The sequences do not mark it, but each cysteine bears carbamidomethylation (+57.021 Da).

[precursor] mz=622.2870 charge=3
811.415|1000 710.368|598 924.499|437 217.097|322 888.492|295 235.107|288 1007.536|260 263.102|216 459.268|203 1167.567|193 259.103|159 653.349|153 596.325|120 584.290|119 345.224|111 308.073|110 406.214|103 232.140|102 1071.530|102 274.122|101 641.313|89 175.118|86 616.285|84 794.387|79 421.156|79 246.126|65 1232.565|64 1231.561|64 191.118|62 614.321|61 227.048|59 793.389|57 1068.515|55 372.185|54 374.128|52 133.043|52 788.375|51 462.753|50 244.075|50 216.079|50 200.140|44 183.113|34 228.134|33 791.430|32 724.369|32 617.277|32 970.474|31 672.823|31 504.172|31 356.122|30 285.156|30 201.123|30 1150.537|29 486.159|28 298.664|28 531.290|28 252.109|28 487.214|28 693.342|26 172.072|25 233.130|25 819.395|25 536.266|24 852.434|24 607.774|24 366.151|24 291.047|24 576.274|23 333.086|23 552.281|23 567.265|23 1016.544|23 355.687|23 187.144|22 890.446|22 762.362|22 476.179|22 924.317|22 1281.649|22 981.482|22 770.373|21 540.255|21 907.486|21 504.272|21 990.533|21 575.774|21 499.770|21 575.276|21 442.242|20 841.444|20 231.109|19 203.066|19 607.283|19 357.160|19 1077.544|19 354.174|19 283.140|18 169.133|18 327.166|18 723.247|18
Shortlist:
  FDSGNLCM(ox)ITGGHNLGR - 99%
Modifications: oxidation on M8 | Bond coverage: 13 of 16 | Observed mass: 1863.839 Da
Ions assigned:
  175.118 y1
  232.140 y2
  345.224 y3
  459.268 y4
  596.325 y5
  298.664 y5²⁺
  653.349 y6
  710.368 y7
  355.687 y7²⁺
  811.415 y8
  406.214 y8²⁺
  924.499 y9
  462.753 y9²⁺
  1071.530 y10
  536.266 y10²⁺
  1231.561 y11
  616.285 y11²⁺
  672.823 y12²⁺
  263.102 b2
  442.242 y4-NH3
  693.342 y7-NH3
  794.387 y8-NH3
  1007.536 y10-CH4SO
  504.272 y10-CH4SO²⁺
  1167.567 y11-CH4SO
  584.290 y11-CH4SO²⁺
  607.283 y11-H2O²⁺
  607.774 y11-NH3²⁺
  504.172 b5-NH3
  924.317 b8-NH3
  235.107 a2
  172.072 int(GN)
  200.140 int(NL-CO)
  203.066 int(DS)
  228.134 int(NL)
  246.126 int(LC-CO)
  252.109 int(HN)
  259.103 int(SGN)
  274.122 int(LC)
  285.156 int(GNL)
  308.073 int(CM(ox))
  366.151 int(GGHN)
  372.185 int(SGNL)
  374.128 int(DSGN)
  421.156 int(LCM(ox))
  133.043 Imm-C(cam)
  1232.565 y11+i

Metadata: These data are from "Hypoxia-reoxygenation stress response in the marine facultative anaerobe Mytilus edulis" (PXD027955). Sample organism: Mytilus edulis. Sample conditions: material: digestive gland mitochondria; extract: phosphoprotein enrichment; treatment: normoxic control. The peptides come from proteins digested with trypsin. Instrument used: Q Exactive.